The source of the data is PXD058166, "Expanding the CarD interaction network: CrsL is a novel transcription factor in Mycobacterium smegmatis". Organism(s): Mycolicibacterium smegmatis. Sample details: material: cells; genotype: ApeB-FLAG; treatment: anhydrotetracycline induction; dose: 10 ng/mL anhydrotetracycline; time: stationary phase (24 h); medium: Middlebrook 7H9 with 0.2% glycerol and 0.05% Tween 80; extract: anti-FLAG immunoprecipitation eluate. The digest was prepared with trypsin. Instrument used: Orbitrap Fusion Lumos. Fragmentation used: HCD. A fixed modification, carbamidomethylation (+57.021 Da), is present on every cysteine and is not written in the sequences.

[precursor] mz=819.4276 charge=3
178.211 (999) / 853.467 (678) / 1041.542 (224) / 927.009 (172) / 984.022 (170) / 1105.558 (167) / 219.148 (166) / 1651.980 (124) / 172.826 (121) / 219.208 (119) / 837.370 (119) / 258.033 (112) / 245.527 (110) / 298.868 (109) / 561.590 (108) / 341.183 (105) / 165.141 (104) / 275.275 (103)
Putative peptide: VFGADNFPGDVLAAVGLDRPAAQR
Reliability: possible, 60%
Neutral mass: 2455.261 Da
Fragment matches:
- y17(2+), 853.467
- y18(2+), 927.009
- y19(2+), 984.022
- y20(2+), 1041.542
- y22(2+), 1105.558
- a2, 219.148